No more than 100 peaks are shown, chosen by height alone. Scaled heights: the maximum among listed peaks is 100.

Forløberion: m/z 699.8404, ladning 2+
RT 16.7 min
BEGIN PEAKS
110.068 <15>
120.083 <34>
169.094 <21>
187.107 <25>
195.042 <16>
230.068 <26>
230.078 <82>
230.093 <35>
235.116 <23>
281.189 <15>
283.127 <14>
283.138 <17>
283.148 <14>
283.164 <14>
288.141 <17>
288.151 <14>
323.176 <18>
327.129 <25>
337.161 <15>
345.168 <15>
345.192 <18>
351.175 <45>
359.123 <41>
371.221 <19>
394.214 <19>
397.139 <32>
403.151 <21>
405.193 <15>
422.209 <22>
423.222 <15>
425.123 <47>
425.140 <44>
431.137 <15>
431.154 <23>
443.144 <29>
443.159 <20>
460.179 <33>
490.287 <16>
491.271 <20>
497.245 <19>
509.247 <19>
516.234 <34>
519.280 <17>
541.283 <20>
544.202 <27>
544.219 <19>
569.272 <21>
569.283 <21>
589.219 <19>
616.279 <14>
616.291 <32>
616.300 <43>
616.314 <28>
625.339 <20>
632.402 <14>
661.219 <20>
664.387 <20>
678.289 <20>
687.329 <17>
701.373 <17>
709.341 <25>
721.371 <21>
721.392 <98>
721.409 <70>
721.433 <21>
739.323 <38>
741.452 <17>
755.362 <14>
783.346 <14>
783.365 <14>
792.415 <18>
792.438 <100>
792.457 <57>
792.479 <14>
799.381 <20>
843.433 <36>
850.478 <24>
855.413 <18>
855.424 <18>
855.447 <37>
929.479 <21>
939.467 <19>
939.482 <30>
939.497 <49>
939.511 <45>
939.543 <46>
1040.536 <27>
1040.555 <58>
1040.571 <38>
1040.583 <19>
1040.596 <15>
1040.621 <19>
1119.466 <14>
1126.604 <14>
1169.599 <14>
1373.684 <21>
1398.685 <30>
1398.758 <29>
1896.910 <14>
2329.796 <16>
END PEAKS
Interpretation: DNETFAGGVHPAIA
Estimated confidence: 0.90
Close rivals: n/a
Modified residues: none
Elemental formula: C61H91N17O21
Calculated mass: 1397.6575 Da
Intensity explained: 21%
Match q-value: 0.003
Protein match: RNA-binding protein RO60 (RO60, P10155)
Protein's organism: Homo sapiens
Residues whose order the peaks leave open: D1-N2, G8-A14
Peak identities:
ion	m/z
imm F	120.083
b2	230.078
b3	359.123
b4-NH3	443.144
b5-H2O	589.219
y7	664.387
y8	721.392
y9	792.438
y10	939.511
y11	1040.555
y12	1169.599

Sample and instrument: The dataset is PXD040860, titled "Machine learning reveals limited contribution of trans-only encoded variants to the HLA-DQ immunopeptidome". Origin (species): Homo sapiens. Digestion protocol: none (no protease). Analysis was carried out on TripleTOF 5600.